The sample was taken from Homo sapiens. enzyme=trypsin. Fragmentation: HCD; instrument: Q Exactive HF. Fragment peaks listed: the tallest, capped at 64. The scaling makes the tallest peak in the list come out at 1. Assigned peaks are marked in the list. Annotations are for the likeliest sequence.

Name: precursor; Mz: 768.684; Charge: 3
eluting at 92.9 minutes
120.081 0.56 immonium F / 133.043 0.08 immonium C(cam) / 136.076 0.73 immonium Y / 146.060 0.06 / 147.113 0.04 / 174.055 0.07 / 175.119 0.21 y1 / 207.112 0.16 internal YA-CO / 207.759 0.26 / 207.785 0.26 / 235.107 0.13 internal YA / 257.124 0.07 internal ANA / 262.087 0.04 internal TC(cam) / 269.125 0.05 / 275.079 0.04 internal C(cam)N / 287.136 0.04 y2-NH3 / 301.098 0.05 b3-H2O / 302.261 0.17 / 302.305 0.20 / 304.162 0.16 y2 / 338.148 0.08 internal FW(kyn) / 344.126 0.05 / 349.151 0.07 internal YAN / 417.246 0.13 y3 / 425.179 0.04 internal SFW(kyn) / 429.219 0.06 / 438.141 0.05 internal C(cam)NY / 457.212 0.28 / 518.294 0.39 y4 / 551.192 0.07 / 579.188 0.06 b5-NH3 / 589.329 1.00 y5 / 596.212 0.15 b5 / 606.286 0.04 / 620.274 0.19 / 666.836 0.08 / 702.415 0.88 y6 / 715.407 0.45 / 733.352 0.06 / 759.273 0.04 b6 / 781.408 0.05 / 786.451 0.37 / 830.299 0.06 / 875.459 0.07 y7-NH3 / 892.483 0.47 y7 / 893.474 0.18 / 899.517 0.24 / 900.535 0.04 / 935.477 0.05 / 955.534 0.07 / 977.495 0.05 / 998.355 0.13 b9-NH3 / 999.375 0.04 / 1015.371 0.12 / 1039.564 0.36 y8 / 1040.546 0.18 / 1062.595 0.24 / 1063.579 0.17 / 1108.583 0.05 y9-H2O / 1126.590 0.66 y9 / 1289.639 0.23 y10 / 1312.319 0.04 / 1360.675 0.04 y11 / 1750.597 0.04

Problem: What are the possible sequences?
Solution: GTC(cam)NYYANAYSFW(kyn)LATIER
Confidence in the match: 90%